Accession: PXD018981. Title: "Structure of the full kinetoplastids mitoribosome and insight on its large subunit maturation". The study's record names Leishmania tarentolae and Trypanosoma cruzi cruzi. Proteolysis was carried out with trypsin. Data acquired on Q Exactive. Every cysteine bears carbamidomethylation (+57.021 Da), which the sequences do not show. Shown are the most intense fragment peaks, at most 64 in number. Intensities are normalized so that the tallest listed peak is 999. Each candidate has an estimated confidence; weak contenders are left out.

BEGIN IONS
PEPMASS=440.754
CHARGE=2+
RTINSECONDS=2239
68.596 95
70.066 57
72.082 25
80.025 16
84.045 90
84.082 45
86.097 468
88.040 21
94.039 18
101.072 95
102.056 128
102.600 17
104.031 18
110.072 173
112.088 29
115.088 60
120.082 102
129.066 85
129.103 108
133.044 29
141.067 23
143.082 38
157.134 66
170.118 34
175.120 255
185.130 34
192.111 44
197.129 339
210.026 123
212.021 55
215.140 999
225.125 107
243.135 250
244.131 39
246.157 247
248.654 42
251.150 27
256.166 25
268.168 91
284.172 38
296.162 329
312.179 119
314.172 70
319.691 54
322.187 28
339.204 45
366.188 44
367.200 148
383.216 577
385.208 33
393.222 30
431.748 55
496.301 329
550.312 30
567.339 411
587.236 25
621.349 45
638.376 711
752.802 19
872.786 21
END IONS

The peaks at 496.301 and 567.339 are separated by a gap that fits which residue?
Observed 71.038, residue mass 71.037, matched to alanine (A).

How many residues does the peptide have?
A total of 8 residues.

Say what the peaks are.
y1 = 175.120; y2 = 246.157; y3 = 383.216; y4 = 496.301; y4++ = 248.654; y5 = 567.339; y5++ = 284.172; y6 = 638.376; y6++ = 319.691; b2 = 243.135; b3 = 314.172; b4 = 385.208; y3-NH3 = 366.188; y5-NH3 = 550.312; y6-NH3 = 621.349; b2-H2O = 225.125; b3-H2O = 296.162; b4-H2O = 367.200; a1 = 102.056; a2 = 215.140; precursor-H2O++ = 431.748; int. AA-CO = 115.088; int. AA = 143.082; int. LA-CO = 157.134; int. LA = 185.130; int. LH = 251.150; int. LAA = 256.166; int. ALH = 322.187; imm(E-H2O) = 84.045; imm(L/I) = 86.097; imm(H) = 110.072; imm(R-NH3) = 112.088

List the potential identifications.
{"ELAALHAR": "99%"}

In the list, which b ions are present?
b2, b3 and b4.